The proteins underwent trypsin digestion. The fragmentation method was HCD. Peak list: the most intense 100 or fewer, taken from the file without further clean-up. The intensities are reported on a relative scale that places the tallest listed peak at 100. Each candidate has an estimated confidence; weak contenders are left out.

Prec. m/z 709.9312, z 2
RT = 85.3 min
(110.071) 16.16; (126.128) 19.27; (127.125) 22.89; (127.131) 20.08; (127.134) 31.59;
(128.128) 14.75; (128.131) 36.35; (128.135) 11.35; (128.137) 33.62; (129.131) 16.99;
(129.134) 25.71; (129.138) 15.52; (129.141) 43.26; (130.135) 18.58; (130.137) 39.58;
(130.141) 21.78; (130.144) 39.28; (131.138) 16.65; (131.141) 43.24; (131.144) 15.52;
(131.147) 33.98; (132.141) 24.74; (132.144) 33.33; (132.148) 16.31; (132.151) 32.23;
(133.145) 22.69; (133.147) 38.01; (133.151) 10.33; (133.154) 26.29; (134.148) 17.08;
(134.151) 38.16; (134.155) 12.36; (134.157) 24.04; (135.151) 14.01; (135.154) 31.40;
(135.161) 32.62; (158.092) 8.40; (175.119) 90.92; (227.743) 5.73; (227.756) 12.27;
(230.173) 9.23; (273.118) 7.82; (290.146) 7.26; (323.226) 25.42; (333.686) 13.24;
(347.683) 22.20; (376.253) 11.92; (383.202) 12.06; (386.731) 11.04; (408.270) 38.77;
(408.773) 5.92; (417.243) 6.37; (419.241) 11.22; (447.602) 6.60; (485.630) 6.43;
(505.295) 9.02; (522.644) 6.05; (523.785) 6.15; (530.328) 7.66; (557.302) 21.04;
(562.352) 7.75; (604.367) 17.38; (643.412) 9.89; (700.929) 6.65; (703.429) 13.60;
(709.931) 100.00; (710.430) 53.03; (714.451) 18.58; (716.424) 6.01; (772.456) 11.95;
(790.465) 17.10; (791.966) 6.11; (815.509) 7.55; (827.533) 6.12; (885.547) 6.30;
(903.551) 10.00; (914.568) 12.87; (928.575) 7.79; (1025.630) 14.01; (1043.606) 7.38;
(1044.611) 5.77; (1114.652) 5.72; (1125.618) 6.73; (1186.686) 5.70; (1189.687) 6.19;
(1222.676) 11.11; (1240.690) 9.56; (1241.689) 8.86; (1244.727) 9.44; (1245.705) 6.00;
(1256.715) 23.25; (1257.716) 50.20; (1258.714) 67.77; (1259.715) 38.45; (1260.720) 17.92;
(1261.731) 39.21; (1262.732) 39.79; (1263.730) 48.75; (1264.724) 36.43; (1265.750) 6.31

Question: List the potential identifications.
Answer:
1) [+304.2071]-AEVVSLLLDR 0.99

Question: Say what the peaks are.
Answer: 126.128 reporter ion, 127.125 reporter ion, 127.131 reporter ion, 127.134 reporter ion, 128.128 reporter ion, 128.131 reporter ion, 128.135 reporter ion, 128.137 reporter ion, 129.131 reporter ion, 129.134 reporter ion, 129.138 reporter ion, 129.141 reporter ion, 130.135 reporter ion, 130.137 reporter ion, 130.141 reporter ion, 130.144 reporter ion, 131.138 reporter ion, 131.141 reporter ion, 131.144 reporter ion, 131.147 reporter ion, 132.141 reporter ion, 132.144 reporter ion, 132.148 reporter ion, 132.151 reporter ion, 133.145 reporter ion, 133.147 reporter ion, 133.151 reporter ion, 133.154 reporter ion, 134.148 reporter ion, 134.151 reporter ion, 134.155 reporter ion, 134.157 reporter ion, 135.151 reporter ion, 135.154 reporter ion, 135.161 reporter ion, 158.092 y1-NH3, 175.119 y1, 273.118 y2-NH3, 290.146 y2, 376.253 b1, 505.295 b2, 604.367 b3, 700.929 prec-H2O^2+, 703.429 b4, 709.931 prec^2+, 710.430 prec^2+ isotope, 716.424 y6, 772.456 b5-H2O, 790.465 b5, 815.509 y7, 885.547 b6-H2O, 903.551 b6, 914.568 y8, 1043.606 y9, 1044.611 y9 isotope, 1244.727 b9

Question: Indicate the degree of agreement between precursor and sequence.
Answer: Calculation gives m/z 709.9305, hence an error of +0.9 ppm.

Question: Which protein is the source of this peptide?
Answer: Ankyrin repeat and KH domain-containing protein 1 (ANKHD1, Q8IWZ3), residues 1237 to 1246.